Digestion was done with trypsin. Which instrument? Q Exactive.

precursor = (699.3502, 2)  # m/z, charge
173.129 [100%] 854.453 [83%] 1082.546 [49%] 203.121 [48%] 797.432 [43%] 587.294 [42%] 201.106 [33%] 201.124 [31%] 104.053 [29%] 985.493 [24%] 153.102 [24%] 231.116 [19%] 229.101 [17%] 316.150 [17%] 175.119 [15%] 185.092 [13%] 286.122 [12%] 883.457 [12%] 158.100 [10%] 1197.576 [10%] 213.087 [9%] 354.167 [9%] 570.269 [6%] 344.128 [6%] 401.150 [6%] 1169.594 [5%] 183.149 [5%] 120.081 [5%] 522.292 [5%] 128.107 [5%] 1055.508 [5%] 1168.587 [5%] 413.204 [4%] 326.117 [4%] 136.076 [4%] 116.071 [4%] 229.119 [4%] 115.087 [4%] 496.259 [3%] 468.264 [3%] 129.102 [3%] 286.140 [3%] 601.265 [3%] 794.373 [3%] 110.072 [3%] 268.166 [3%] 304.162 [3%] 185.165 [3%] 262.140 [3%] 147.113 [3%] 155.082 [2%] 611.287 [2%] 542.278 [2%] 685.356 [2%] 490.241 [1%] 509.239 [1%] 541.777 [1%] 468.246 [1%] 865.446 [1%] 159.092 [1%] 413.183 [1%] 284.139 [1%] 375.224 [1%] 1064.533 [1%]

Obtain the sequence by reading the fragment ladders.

Precursor m/z = 699.3502, charge = 2+, neutral mass = 1396.686 Da.

y fragments, read from the C-terminus, starting with one water and one proton (19.018):
y1 175.119: +156.101 = R
y2 304.162: +129.043 = E
y3 490.241: +186.079 = W
y4 587.294: +97.053 = P
y6 797.432: +210.138 = a gap, perhaps L/I + P
y7 854.453: +57.021 = G
y8 985.493: +131.040 = M
y9 1082.546: +97.053 = P
y10 1197.576: +115.030 = D
Gap between the last y ion and the whole peptide (MH+): 200.12 = a gap, perhaps L/I + S, or T + V

b series, N-terminal residue first, counted from a proton (1.007):
b2 201.124: +200.117 = a gap, perhaps L/I + S, or T + V
b3 316.150: +115.026 = D
b4 413.204: +97.054 = P
b6 601.265: +188.061 = a gap, perhaps G + M, or S + T

Partial sequence: {200.117}DPMG{210.138}PWER.

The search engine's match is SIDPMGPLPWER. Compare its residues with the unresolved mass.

200.117 = SI (calculated 200.116)
210.138 = PL (calculated 210.137)
Whole peptide: calculated 1396.681 Da, measured 1396.686.

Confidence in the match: secure, 99%
Labelled peaks: 104.05 -> immonium M | 155.08 -> internal-GP | 159.09 -> immonium W | 173.13 -> a2+ | 175.12 -> y1+ | 185.09 -> internal-DP-CO | 201.11 -> internal-PM-CO | 201.12 -> b2+ | 213.09 -> internal-DP | 229.10 -> internal-PM | 229.12 -> internal-ID | 268.17 -> internal-GPL | 284.14 -> internal-PW | 286.12 -> internal-PMG | 304.16 -> y2+ | 316.15 -> b3+ | 344.13 -> internal-DPM | 401.15 -> internal-DPMG | 413.18 -> internal-PWE | 413.20 -> b4+ | 490.24 -> y3+ | 496.26 -> internal-PMGPL | 541.78 -> y9++ | 542.28 -> y9++ isotope | 570.27 -> y4-NH3+ | 587.29 -> y4+ | 601.27 -> b6+ | 797.43 -> y6+ | 854.45 -> y7+ | 985.49 -> y8+ | 1064.53 -> y9-H2O+ | 1082.55 -> y9+ | 1197.58 -> y10+